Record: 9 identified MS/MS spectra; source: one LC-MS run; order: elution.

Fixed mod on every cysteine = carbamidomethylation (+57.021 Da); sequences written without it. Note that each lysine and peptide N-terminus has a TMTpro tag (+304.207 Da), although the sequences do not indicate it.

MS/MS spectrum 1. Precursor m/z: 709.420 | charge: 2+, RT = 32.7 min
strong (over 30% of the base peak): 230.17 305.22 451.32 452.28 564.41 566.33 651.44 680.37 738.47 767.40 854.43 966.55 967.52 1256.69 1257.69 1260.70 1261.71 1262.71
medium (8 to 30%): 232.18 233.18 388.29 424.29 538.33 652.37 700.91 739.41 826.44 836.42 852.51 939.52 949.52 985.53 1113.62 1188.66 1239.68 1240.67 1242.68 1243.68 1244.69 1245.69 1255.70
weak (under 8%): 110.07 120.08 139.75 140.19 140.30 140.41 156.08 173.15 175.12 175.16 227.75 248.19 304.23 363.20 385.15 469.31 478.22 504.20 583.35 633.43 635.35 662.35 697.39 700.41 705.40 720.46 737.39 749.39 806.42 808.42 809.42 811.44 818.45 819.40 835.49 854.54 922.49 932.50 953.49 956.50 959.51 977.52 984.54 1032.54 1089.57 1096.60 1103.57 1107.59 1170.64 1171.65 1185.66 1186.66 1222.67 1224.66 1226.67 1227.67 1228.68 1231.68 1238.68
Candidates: {"FNNSSLK": "almost certain"}
Mods: only the fixed ones
Molecular formula: C51[13C]14H106N12[15N]4O18
Protein match: Protein Hook homolog 3 (HOOK3, Q86VS8)
Neutral mass: 1416.825 Da
Residues whose order the peaks leave open: none
Peak labels:
120.08  imm. F
305.22  cleaved tag
424.29  a_1
451.32  y_1
452.28  b_1
538.33  a_2
564.41  y_2
566.33  b_2
633.43  y_3-H2O
651.44  y_3
652.37  a_3
680.37  b_3
700.41  p-H2O++
700.91  p-NH3++
720.46  y_4-H2O
738.47  y_4
739.41  a_4
749.39  b_4-H2O
767.40  b_4
826.44  a_5
835.49  y_5-NH3
836.42  b_5-H2O
852.51  y_5
854.43  b_5
939.52  a_6
949.52  b_6-H2O
966.55  y_6
967.52  b_6

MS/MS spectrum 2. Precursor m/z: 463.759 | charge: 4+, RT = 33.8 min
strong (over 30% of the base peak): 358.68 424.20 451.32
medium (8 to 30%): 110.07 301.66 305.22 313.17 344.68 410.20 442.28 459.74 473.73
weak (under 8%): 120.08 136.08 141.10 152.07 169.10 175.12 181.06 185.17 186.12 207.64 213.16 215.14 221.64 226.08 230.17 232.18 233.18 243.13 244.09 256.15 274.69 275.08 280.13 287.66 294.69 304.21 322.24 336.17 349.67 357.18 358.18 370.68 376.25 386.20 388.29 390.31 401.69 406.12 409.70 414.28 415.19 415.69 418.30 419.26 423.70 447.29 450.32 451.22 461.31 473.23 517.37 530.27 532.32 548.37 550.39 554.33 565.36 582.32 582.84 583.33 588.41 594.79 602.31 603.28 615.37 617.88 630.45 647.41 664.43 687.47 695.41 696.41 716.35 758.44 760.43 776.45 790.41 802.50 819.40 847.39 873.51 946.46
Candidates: {"HCNMVLENVK": "almost certain"}
Mods: only the fixed ones
Molecular formula: C67[13C]14H136N18[15N]4O22S2
Protein match: Small nuclear ribonucleoprotein Sm D2 (SNRPD2, P62316)
Neutral mass: 1851.007 Da
Residues whose order the peaks leave open: none
Peak labels:
110.07  imm. H
185.17  internal-VL-CO
213.16  internal-VL
215.14  internal-LE-CO
221.64  b_1++
226.08  internal-EN-H2O
243.13  internal-LE
244.09  internal-EN
275.08  internal-CN
301.66  b_2++
305.22  cleaved tag
349.67  b_3-H2O++
357.18  internal-LEN
358.68  b_3++
406.12  internal-CNM
414.28  a_1
415.19  b_4-H2O++
415.69  b_4-NH3++
424.20  b_4++
442.28  b_1
451.32  y_1
473.73  b_5++
530.27  b_6++
550.39  y_2
594.79  b_7++
602.31  b_2
647.41  y_3-NH3
664.43  y_3
716.35  b_3
776.45  y_4-NH3
819.40  a_4
847.39  b_4
946.46  b_5

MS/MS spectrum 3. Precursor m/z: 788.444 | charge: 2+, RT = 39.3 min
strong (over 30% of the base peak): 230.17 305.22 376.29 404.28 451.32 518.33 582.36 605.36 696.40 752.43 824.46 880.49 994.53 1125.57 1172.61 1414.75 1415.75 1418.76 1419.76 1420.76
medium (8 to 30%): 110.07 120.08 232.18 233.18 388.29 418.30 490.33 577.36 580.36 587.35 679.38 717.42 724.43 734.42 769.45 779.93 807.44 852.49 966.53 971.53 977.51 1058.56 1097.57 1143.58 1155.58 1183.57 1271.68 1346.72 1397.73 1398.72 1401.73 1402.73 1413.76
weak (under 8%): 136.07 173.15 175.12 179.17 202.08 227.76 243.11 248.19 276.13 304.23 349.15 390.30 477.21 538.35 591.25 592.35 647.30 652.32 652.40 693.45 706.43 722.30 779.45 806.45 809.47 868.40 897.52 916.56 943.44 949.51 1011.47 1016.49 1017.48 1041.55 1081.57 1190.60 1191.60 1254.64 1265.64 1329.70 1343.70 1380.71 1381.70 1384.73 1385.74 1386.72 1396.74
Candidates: {"VNSFQNMK": "almost certain"}
Mods: only the fixed ones
Molecular formula: C57[13C]14H116N14[15N]4O19S
Protein match: YLP motif-containing protein 1 (YLPM1, P49750)
Neutral mass: 1574.873 Da
Residues whose order the peaks leave open: none
Peak labels:
120.08  imm. F
202.08  internal-NS
243.11  internal-QN
276.13  internal-FQ
305.22  cleaved tag
349.15  internal-NSF
376.29  a_1
404.28  b_1
451.32  y_1
477.21  internal-NSFQ
490.33  a_2
518.33  b_2
577.36  a_3
582.36  y_2
587.35  b_3-H2O
605.36  b_3
679.38  y_3-NH3
696.40  y_3
724.43  a_4
734.42  b_4-H2O
752.43  b_4
779.45  p-H2O++
779.93  p-NH3++
806.45  y_4-H2O
807.44  y_4-NH3
824.46  y_4
852.49  a_5
880.49  b_5
966.53  a_6
971.53  y_5
977.51  b_6-NH3
994.53  b_6
1041.55  y_6-NH3
1058.56  y_6
1097.57  a_7
1125.57  b_7
1155.58  y_7-NH3
1172.61  y_7

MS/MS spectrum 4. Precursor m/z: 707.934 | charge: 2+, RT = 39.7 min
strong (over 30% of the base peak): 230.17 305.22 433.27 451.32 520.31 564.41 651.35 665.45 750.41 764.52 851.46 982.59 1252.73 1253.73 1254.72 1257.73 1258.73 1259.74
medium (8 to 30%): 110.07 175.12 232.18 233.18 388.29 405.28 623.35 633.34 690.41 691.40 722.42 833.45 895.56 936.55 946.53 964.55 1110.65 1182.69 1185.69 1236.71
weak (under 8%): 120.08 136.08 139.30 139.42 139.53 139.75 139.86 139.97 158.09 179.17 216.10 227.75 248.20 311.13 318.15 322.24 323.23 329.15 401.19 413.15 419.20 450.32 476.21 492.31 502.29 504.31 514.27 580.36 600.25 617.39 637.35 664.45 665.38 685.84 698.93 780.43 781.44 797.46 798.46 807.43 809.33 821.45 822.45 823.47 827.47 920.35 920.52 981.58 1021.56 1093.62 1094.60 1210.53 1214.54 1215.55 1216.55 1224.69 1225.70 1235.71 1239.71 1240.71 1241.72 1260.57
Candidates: {"QSMVTLK": "almost certain"}
Mods: only the fixed ones
Molecular formula: C50[13C]14H113N11[15N]4O17S
Protein match: Deubiquitinating protein VCPIP1 (VCPIP1, Q96JH7)
Neutral mass: 1413.853 Da
Residues whose order the peaks leave open: none
Peak labels:
305.22  cleaved tag
318.15  internal-SMV
405.28  a_1
419.20  internal-SMVT
433.27  b_1
451.32  y_1
492.31  a_2
502.29  b_2-H2O
520.31  b_2
564.41  y_2
623.35  a_3
633.34  b_3-H2O
651.35  b_3
665.45  y_3
698.93  p-H2O++
722.42  a_4
750.41  b_4
764.52  y_4
823.47  a_5
833.45  b_5-H2O
851.46  b_5
895.56  y_5
936.55  a_6
946.53  b_6-H2O
964.55  b_6
982.59  y_6

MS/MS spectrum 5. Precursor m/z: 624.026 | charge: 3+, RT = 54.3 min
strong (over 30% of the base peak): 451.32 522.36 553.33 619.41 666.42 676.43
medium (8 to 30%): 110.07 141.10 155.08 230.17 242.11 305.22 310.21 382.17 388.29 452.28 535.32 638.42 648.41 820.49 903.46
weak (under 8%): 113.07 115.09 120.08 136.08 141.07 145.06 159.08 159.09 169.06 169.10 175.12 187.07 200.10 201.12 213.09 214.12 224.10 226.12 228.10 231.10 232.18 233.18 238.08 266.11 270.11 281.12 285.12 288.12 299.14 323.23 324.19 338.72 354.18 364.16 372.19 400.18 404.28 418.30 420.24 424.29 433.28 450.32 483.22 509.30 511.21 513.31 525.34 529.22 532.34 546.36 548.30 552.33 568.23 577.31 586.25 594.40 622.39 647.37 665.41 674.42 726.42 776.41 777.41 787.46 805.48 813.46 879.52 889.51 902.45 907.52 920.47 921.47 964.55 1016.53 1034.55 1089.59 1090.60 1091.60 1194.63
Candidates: {"FTLPGSGTEGPAK": "almost certain"}
Mods: only the fixed ones
Molecular formula: C72[13C]14H138N16[15N]4O25
Protein match: Protein rogdi homolog (ROGDI, Q9GZN7)
Neutral mass: 1869.056 Da
Residues whose order the peaks leave open: P4-G5
Peak labels:
120.08  imm. F
141.07  internal-GT-H2O
141.10  internal-PA-CO
145.06  internal-GS
155.08  internal-PG
159.08  internal-GT
169.06  internal-EG-H2O
169.10  internal-PA
187.07  internal-EG
213.09  internal-TE-H2O
224.10  internal-PGS-H2O
226.12  internal-GPA
231.10  internal-TE
242.11  internal-PGS
270.11  internal-GTE-H2O
288.12  internal-GTE
299.14  internal-PGSG
305.22  cleaved tag
310.21  y_3++
338.72  y_4++
400.18  internal-PGSGT
424.29  a_1
451.32  y_1
452.28  b_1
522.36  y_2
525.34  a_2
529.22  internal-PGSGTE
535.32  b_2-H2O
553.33  b_2
619.41  y_3
638.42  a_3
648.41  b_3-H2O
666.42  b_3
676.43  y_4
787.46  y_5-H2O
805.48  y_5
820.49  b_5
879.52  a_6
889.51  b_6-H2O
907.52  b_6
964.55  b_7
1089.59  y_9-H2O
1090.60  y_9-H2O M+1
1091.60  y_9-H2O M+2
1194.63  b_9

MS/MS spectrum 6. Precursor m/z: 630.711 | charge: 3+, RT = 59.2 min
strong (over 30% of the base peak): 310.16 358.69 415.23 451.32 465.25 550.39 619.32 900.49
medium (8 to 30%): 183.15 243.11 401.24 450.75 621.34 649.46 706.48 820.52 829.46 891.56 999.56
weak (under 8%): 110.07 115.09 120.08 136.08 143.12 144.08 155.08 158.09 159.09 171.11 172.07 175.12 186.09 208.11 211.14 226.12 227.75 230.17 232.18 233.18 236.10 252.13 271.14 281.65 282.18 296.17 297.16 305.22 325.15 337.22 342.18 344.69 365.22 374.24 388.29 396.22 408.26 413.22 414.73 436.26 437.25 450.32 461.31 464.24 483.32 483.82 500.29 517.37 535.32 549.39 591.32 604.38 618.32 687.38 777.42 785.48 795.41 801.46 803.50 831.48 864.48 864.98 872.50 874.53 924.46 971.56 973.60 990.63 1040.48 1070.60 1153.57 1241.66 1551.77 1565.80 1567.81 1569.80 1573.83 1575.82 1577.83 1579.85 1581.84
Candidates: {"CPGPLAVANGVVK": "almost certain"}
Mods: only the fixed ones
Molecular formula: C72[13C]14H146N18[15N]4O22S
Protein match: SEC23-interacting protein (SEC23IP, Q9Y6Y8)
Neutral mass: 1889.111 Da
Residues whose order the peaks leave open: P2-G3, P4-L5
Peak labels:
143.12  internal-AV-CO
144.08  internal-NG-CO
155.08  internal-PG
158.09  internal-AN-CO
171.11  internal-AV
172.07  internal-NG
183.15  internal-PL-CO
186.09  internal-AN
211.14  internal-PL
243.11  internal-ANG
252.13  internal-PGP
271.14  internal-NGV
282.18  internal-PLA
305.22  cleaved tag
342.18  internal-VANG
365.22  internal-PGPL
436.26  internal-PGPLA
437.25  a_1
451.32  y_1
465.25  b_1
535.32  internal-PGPLAV
550.39  y_2
591.32  a_3
619.32  b_3
649.46  y_3
706.48  y_4
801.46  a_5
803.50  y_5-NH3
820.52  y_5
829.46  b_5
872.50  a_6
874.53  y_6-NH3
891.56  y_6
900.49  b_6
971.56  a_7
973.60  y_7-NH3
990.63  y_7
999.56  b_7
1070.60  b_8
1241.66  b_10

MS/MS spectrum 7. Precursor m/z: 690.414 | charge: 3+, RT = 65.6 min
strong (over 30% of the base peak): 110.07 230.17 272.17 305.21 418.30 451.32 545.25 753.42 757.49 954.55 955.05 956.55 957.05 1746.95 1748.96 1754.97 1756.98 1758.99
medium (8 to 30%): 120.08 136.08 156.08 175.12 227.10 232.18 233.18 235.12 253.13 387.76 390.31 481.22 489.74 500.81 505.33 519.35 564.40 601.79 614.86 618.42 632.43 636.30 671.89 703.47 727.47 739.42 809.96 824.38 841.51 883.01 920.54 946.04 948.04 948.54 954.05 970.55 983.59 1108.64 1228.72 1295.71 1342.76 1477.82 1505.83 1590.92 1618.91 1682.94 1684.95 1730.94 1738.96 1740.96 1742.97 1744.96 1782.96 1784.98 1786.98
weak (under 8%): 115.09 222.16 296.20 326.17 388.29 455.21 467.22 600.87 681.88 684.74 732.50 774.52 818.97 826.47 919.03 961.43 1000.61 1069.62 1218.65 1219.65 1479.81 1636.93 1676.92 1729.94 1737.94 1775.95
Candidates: {"ISLRPEVENYLK": "almost certain"}
Mods: only the fixed ones
Molecular formula: C82[13C]14H159N19[15N]4O26
Protein match: tRNA (cytosine(72)-C(5))-methyltransferase NSUN6 (NSUN6, Q8TEA1)
Neutral mass: 2068.220 Da
Residues whose order the peaks leave open: P5-E6
Peak labels:
136.08  imm. Y
305.21  cleaved tag
326.17  internal-PEV
387.76  b_4++
390.31  a_1
418.30  b_1
451.32  y_1
455.21  internal-PEVE
500.81  b_6++
505.33  b_2
564.40  y_2
614.86  b_8++
618.42  b_3
671.89  b_9++
684.74  p-NH3+++
727.47  y_3
753.42  b_10++
757.49  b_4-NH3
774.52  b_4
809.96  b_11++
826.47  y_11++
841.51  y_4
970.55  y_5
983.59  b_6-NH3
1000.61  b_6
1069.62  y_6
1228.72  b_8
1295.71  y_8
1342.76  b_9
1505.83  b_10
1590.92  a_11
1618.91  b_11

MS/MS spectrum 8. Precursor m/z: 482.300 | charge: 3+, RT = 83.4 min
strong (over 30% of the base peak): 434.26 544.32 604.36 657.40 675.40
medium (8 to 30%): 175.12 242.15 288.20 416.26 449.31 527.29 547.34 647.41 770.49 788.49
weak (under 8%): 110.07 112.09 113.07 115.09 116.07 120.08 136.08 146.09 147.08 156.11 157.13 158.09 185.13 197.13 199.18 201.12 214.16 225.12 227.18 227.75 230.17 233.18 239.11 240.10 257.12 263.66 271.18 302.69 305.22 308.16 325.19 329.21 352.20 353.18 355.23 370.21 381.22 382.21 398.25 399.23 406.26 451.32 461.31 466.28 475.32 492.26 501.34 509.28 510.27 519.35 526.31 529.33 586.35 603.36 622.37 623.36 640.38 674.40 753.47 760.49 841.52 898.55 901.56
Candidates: {"EIGALLQQLR": "almost certain"}
Mods: only the fixed ones
Molecular formula: C58[13C]7H114N16[15N]2O18
Protein match: CCA tRNA nucleotidyltransferase 1, mitochondrial (TRNT1, Q96Q11)
Neutral mass: 1443.878 Da
Residues whose order the peaks leave open: none
Peak labels:
112.09  imm. R-NH3
157.13  internal-AL-CO
158.09  y_1-NH3
175.12  y_1
185.13  internal-AL
199.18  internal-LL-CO
214.16  internal-LQ-CO
227.18  internal-LL
242.15  internal-LQ
257.12  internal-QQ
271.18  y_2-NH3
288.20  y_2
305.22  cleaved tag
329.21  y_5++
355.23  internal-LLQ
370.21  internal-LQQ
398.25  y_3-H2O
399.23  y_3-NH3
406.26  a_1
416.26  y_3
434.26  b_1
519.35  a_2
526.31  y_4-H2O
527.29  y_4-NH3
529.33  b_2-H2O
544.32  y_4
547.34  b_2
586.35  b_3-H2O
604.36  b_3
640.38  y_5-NH3
647.41  a_4
657.40  y_5
675.40  b_4
753.47  y_6-NH3
760.49  a_5
770.49  y_6
788.49  b_5
841.52  y_7
898.55  y_8
901.56  b_6

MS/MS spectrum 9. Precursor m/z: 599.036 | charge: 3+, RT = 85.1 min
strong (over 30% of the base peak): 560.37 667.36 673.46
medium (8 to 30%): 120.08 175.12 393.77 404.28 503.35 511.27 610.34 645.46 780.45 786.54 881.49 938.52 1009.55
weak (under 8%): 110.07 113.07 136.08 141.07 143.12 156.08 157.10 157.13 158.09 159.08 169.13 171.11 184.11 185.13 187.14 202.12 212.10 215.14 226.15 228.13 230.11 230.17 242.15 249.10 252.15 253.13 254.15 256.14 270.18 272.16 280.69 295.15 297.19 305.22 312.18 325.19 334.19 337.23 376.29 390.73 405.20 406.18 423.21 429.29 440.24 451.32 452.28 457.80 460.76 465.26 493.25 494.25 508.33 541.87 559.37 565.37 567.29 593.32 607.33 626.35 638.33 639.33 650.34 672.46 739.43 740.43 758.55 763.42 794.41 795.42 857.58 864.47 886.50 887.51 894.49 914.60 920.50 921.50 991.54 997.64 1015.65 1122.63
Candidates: {"VVGLLAGTLGVAQHR": "almost certain"}
Mods: only the fixed ones
Molecular formula: C74[13C]7H140N22[15N]2O21
Protein match: 2-(3-amino-3-carboxypropyl)histidine synthase subunit 2 (DPH2, Q9BQC3)
Neutral mass: 1794.086 Da
Residues whose order the peaks leave open: none
Peak labels:
110.07  imm. H
141.07  internal-GT-H2O
143.12  internal-GL-CO
157.10  internal-VG
157.13  internal-LA-CO
158.09  y_1-NH3
159.08  internal-GT
171.11  internal-GL
175.12  y_1
185.13  internal-LA
187.14  internal-TL-CO
212.10  internal-AGT-H2O
215.14  internal-TL
228.13  internal-GVA
230.11  internal-AGT
242.15  internal-LAG
254.15  internal-GTL-H2O
256.14  y_4++
270.18  internal-VGL
272.16  internal-GTL
295.15  y_2-NH3
305.22  cleaved tag
312.18  y_2
334.19  y_6++
376.29  a_1
390.73  y_7++
404.28  b_1
423.21  y_3-NH3
440.24  y_3
460.76  y_9-H2O++
494.25  y_4-NH3
503.35  b_2
511.27  y_4
560.37  b_3
593.32  y_5-NH3
610.34  y_5
645.46  a_4
650.34  y_6-NH3
667.36  y_6
673.46  b_4
758.55  a_5
763.42  y_7-NH3
780.45  y_7
786.54  b_5
857.58  b_6
864.47  y_8-NH3
881.49  y_8
914.60  b_7
920.50  y_9-H2O
921.50  y_9-NH3
938.52  y_9
991.54  y_10-H2O
997.64  b_8-H2O
1009.55  y_10
1015.65  b_8
1122.63  y_11

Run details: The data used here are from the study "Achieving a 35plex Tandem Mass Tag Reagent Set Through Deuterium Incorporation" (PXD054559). Taxonomy: Homo sapiens. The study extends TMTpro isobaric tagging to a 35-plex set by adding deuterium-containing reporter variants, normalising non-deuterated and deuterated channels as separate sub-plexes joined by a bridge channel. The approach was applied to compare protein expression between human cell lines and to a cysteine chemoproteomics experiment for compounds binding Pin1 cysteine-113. Recorded for this sample: material: cells. enzyme=trypsin. The spectra were recorded with HCD fragmentation.